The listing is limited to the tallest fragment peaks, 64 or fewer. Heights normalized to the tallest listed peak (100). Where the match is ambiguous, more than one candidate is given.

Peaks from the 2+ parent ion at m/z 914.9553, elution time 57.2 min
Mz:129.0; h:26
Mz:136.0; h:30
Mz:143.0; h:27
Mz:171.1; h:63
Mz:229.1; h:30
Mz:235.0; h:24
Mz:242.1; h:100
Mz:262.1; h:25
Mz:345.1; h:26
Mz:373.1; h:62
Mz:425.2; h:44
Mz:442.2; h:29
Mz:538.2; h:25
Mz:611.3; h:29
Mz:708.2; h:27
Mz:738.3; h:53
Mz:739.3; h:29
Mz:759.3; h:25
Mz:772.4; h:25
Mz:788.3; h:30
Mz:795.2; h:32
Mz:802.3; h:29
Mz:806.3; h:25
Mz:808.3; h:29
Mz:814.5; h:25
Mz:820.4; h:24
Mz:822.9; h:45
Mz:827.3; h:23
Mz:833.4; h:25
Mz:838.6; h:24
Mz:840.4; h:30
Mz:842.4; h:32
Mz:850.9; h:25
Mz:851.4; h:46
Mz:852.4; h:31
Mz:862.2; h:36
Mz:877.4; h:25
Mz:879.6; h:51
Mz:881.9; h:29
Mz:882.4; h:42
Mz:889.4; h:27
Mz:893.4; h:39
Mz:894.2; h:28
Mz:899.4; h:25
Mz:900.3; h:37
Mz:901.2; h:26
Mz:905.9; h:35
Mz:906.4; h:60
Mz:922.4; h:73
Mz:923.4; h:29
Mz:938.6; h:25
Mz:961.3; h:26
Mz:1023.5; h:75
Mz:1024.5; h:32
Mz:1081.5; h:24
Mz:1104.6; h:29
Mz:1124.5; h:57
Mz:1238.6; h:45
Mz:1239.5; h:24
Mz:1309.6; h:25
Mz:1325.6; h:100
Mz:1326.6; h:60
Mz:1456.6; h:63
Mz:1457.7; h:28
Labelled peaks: 262.1 -> y2 +SR, 425.2 -> y3 +Y, 538.2 -> y4 +L, 738.3 -> y6 +AE, 851.4 -> y7 +I, 922.4 -> y8 +A, 1023.5 -> y9 +T, 1124.5 -> y10 +T, 1238.6 -> y11 +N, 1325.6 -> y12 +S, 1456.6 -> y13 +M, 879.6 -> y16 2+ +VAM, 171.1 -> b2 +AV, 242.1 -> b3 +A, 373.1 -> b4 +M, 806.3 -> b8, 833.4 -> y7-H2O, 788.3 -> b8-H2O, 889.4 -> b9-H2O, 961.3 -> b10-NH3, 143.0 -> a2, 345.1 -> a4, 906.4 -> precursor-H2O 2+, 136.0 -> Y immonium, 739.3 -> y6 iso1, 852.4 -> y7 iso1, 923.4 -> y8 iso1, 1024.5 -> y9 iso1, 1239.5 -> y11 iso1, 1326.6 -> y12 iso1, 1457.7 -> y13 iso1
Top candidate: AVAMMSNTTAIAELYSR (confident)
Calculated mass: 1827.8859 Da | Mass error: +5.5 ppm | Explained intensity: 59% | Cleavages seen: 14 of 16 | Measured neutral mass: 1827.896 Da | Residues whose order the peaks leave open: A12-E13, S16-R17

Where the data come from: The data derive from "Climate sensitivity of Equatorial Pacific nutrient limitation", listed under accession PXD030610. Proteins were digested with trypsin. MS/MS on Orbitrap Fusion, fragmentation by HCD. Fragment masses are of low resolution, good to about 0.5 m/z.